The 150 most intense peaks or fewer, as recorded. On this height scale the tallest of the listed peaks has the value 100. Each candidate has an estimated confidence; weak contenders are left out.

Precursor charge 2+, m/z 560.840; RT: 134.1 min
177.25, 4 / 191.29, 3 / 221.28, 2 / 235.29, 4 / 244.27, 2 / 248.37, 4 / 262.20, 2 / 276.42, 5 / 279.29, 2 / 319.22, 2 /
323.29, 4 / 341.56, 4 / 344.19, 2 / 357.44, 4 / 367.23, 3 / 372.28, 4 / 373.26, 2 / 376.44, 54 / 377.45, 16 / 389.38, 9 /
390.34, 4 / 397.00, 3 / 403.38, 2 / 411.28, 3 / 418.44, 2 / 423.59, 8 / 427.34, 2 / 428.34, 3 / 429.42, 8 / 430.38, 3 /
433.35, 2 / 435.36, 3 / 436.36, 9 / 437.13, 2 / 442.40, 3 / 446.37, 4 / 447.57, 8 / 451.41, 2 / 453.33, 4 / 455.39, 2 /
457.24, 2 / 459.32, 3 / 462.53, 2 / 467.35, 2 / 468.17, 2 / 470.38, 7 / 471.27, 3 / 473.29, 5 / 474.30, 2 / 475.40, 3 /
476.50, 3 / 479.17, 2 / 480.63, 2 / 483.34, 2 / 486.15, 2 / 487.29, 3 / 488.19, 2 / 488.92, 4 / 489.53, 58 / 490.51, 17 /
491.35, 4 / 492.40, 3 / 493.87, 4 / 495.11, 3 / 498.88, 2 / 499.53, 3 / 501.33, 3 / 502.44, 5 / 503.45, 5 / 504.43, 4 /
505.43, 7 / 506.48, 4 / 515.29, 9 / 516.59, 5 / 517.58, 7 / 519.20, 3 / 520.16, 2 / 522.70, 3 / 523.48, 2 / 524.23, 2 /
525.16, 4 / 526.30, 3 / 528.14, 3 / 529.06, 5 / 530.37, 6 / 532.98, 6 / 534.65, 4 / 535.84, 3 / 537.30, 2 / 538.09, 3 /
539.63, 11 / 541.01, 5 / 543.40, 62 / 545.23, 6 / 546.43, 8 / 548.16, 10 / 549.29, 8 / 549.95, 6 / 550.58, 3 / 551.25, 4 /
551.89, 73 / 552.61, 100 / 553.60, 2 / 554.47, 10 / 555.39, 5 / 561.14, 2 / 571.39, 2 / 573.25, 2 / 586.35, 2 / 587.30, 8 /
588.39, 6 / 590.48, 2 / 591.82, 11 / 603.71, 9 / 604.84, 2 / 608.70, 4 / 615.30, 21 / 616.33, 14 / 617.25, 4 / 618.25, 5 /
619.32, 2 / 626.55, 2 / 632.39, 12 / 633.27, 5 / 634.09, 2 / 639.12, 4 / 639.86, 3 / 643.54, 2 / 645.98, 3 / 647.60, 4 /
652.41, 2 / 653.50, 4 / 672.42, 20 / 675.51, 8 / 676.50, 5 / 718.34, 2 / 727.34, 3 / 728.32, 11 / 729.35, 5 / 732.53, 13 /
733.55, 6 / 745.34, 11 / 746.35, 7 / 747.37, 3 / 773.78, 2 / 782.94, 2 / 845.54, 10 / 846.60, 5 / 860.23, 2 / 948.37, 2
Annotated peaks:
b3-17: 372.28
y1: 376.44
y1+i: 377.45
b3: 389.38
b4-18: 428.34
b4: 446.37
y2: 489.53
y2+i: 490.51
precursor-18^2: 551.89
b5-17: 615.30
b5: 632.39
b5+i: 633.27
y3: 675.51
b6-17: 728.32
b6-17+i: 729.35
y4: 732.53
y4+i: 733.55
b6: 745.34
y5: 845.54
y5+i: 846.60
Matches:
- QFLGWLK[+229.1629] | fairly high, 90%
Calculated mass: 1119.6644 Da; Share of listed intensity explained: 33%; Backbone bonds with an ion: 5 of 6; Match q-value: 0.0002; From protein: Cytokine receptor-like factor 1 (Crlf1, Q9JM58); Residues: 372-378; Organism: Mus musculus; Stretches of unproven order: Q1-F2

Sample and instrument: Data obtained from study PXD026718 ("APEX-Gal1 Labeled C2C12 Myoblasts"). Sample from Mus musculus. The enzyme used for digestion was trypsin. Precursors were fragmented using CID; instrument: Orbitrap Fusion. Fragment masses are of low resolution, good to about 0.5 m/z.